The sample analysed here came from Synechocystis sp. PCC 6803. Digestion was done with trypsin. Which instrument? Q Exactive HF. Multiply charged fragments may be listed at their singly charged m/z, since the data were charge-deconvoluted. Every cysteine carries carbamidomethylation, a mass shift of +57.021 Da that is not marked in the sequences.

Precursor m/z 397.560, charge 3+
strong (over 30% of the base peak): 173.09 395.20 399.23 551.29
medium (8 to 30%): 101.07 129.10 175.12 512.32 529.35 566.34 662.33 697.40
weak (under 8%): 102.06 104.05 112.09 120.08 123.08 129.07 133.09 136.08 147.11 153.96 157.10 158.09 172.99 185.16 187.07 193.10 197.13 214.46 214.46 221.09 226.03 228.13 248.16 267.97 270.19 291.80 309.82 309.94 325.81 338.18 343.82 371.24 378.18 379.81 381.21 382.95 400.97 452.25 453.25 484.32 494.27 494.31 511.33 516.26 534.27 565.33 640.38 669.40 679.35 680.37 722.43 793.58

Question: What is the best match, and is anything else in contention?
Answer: RLEIQGVGYR (99%)

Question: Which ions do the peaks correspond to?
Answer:
mz,ion
101.07,immonium Q
102.06,immonium E
112.09,immonium R-17
129.10,GV-28 internal
136.08,immonium Y
157.10,GV internal
158.09,y1-17
175.12,y1
193.10,GY-28 internal
221.09,GY internal
270.19,b2
338.18,y2
371.24,a3
378.18,y3-17
395.20,y3
399.23,b3
484.32,a4
494.27,y4
494.31,b4-18
512.32,b4
534.27,y5-17
551.29,y5
640.38,b5
662.33,y6-17
669.40,a6
679.35,y6
680.37,b6-17
697.40,b6

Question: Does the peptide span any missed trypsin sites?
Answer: No cut occurred after R1, so the count is 1.

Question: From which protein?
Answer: Large ribosomal subunit protein uL6 (rplF, P73306), residues 86 to 95.